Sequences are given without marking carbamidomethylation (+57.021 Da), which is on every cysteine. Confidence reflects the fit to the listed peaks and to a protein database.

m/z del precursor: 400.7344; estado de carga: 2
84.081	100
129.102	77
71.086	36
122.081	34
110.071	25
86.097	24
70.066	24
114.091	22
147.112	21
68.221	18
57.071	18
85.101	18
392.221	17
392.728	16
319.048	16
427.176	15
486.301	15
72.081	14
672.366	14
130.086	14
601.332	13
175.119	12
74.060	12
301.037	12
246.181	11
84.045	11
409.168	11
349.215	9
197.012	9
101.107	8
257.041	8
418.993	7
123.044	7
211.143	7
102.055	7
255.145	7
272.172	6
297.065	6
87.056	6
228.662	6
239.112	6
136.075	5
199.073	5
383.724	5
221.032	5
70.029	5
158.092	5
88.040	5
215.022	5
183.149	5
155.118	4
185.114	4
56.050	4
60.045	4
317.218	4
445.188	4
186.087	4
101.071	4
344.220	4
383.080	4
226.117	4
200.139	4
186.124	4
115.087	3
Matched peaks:
* 84.08 = imm(K-17)
* 86.10 = imm(L/I)
* 70.07 = imm(P)
* 392.22 = prec-17(2+)
* 486.30 = y_4
* 672.37 = y_6
* 601.33 = y_5
* 175.12 = y_1
* 74.06 = imm(T)
* 101.11 = a_1
* 255.15 = y_2-17
* 272.17 = y_2
* 158.09 = y_1-17
* 88.04 = imm(D)
* 200.14 = b_2
Suggested sequence: KADTLPR
Assignment confidence: 0.99
Modified residues: none | Chemical formula: C34H61N11O11 | Theoretical neutral mass: 799.4552 Da | Mass error: -1.2 ppm | Cleavages seen: 5 of 6 | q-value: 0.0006

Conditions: Species listed for the study: Homo sapiens and Mus musculus. The proteins had been digested by trypsin. Tandem mass spectra were obtained on Q Exactive.